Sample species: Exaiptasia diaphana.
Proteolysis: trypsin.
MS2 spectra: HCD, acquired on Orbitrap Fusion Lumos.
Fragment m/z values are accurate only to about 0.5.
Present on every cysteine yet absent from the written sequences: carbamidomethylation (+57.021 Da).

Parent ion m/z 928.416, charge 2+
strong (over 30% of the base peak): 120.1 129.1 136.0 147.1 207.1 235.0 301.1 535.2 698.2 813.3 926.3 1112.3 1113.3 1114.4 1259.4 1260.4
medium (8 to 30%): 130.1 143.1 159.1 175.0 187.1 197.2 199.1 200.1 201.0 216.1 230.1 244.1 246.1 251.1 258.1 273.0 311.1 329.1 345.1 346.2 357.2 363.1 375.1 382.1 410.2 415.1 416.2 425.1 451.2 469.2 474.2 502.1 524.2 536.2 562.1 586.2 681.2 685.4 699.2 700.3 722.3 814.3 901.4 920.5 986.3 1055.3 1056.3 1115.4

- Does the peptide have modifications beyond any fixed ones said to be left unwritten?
  No modification to report.

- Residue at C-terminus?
  Lysine (K).

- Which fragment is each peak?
  147.1 = y1, 246.1 = y2, 375.1 = y3, 535.2 = y4, 698.2 = y5, 813.3 = y6, 926.3 = y7, 1055.3 = y8, 1112.3 = y9, 1259.4 = y10, 235.0 = b2, 382.1 = b3, 469.2 = b4, 129.1 = y1-H2O, 357.2 = y3-H2O, 681.2 = y5-NH3, 451.2 = b4-H2O, 207.1 = a2, 120.1 = immonium F, 136.0 = immonium Y, 699.2 = y5 13C, 814.3 = y6 13C, 1113.3 = y9 13C, 1260.4 = y10 13C

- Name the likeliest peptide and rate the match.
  {"AYFSQFGELDYCEVK": "near certain, 99%"}

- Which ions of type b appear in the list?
  b2, b3 and b4.

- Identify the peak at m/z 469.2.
  Identity of m/z 469.2: b4 - the first 4 residues (AYFS), charge 1+.

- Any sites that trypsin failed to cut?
  There are none.

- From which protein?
  RRM domain-containing protein (A0A913X3R8), residues 55 to 69.